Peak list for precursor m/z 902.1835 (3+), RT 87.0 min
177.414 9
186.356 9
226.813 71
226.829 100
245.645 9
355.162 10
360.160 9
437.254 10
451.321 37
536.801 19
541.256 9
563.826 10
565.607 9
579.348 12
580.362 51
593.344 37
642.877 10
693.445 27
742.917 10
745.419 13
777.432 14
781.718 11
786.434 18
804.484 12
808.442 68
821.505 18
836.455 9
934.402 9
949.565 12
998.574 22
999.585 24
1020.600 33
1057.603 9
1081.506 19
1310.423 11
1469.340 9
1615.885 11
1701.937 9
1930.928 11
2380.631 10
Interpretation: (tmtpro)-KPDLDAQLVAESIAQQLEK(tmtpro)
Confidence: probable
Modified residues: a TMTpro tag on the N-terminus and a TMTpro tag on K19
Calculated monoisotopic mass: 2703.5304 Da
Precursor mass error: -0.6 ppm
Matched intensity: 38%
Bond coverage: 12 of 18
Source protein: Small ribosomal subunit protein uS3 (rpsC, Q6MJ20)
Order not fixed by the main ion series: K1-D5, A6-Q7, A10-E11
Identified fragments:
437.254,b5 2+
451.321,y1
536.801,b7 2+
580.362,y2
593.344,b8 2+
642.877,b9 2+
693.445,y3
742.917,b11 2+
777.432,b12-H2O 2+
786.434,b12 2+
804.484,y4-NH3
821.505,y4
949.565,y5
1020.600,y6

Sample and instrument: Proteolytic enzyme: trypsin. Note that the instrument was Orbitrap Fusion Lumos.